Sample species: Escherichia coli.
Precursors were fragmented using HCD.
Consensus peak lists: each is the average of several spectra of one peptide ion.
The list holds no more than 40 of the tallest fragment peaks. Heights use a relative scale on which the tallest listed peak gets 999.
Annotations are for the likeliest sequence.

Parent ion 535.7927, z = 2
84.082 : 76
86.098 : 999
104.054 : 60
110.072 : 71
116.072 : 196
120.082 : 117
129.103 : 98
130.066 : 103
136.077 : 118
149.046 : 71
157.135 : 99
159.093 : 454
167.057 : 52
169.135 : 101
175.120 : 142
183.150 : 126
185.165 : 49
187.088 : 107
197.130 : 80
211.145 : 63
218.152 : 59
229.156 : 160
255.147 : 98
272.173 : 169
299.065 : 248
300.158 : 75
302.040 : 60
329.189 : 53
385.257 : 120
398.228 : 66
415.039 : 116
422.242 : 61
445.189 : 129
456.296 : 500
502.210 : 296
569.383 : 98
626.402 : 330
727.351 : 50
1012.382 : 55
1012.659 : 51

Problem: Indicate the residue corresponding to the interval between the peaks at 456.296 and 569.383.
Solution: The gap amounts to 113.087; the matching residue is leucine or isoleucine (L/I) at residue mass 113.084.

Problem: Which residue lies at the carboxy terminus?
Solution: Arginine, R.

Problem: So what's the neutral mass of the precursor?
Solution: Mass (neutral) 1069.571 Da, computed as (m/z − 1.00728) × 2.

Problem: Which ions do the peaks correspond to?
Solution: y1 +R 175.120, y2 +P 272.173, y3 +L 385.257, y4 +A 456.296, y5 +I 569.383, y6 +G 626.402, b3 +Q(pyro)FW 445.189, b4 +G 502.210, y2-NH3 255.147, y7-NH3++ 398.228, internal LP-CO 183.150, internal LP 211.145, immonium L/I 86.098, immonium F 120.082, immonium W 159.093

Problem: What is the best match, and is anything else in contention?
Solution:
1. Q(pyro)FWGIALPR: 99%